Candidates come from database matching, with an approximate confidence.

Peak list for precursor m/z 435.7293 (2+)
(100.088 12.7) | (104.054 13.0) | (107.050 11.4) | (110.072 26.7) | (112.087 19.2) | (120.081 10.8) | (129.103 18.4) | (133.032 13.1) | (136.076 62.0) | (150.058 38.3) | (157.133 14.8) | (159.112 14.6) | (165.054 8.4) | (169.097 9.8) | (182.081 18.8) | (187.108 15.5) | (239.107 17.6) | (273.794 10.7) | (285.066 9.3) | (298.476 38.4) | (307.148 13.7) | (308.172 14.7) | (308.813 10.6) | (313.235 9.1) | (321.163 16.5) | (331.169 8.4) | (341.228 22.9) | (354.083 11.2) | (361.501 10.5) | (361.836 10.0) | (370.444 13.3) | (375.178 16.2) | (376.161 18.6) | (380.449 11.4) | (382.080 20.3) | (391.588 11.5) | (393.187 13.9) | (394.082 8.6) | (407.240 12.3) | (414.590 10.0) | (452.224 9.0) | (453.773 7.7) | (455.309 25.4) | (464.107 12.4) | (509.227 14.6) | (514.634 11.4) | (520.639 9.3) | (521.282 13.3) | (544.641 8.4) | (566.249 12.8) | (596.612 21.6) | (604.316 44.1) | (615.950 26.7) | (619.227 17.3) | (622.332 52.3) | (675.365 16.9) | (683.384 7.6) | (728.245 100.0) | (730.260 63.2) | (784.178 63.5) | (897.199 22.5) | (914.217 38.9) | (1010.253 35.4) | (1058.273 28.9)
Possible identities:
- VAHVNTVM: 0.98
Modified residues: none | Monoisotopic mass: 869.4429 Da | Backbone bonds with an ion: 5 of 7 | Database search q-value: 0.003 | Taxon: Homo sapiens | Observed mass: 869.444 Da | Order not fixed by the main ion series: V1-H3
Fragment ions:
104.054 → imm M
110.072 → imm H
150.058 → y1
308.172 → b3
407.240 → b4
521.282 → b5
604.316 → b6-H2O
622.332 → b6

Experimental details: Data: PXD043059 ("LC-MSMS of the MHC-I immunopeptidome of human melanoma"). The sample is from Homo sapiens. Experimental condition: extract: MHC class I immunoprecipitated peptides. Was there a digestion step? No, the peptides were measured without protease treatment. Note that the instrument was orbitrap.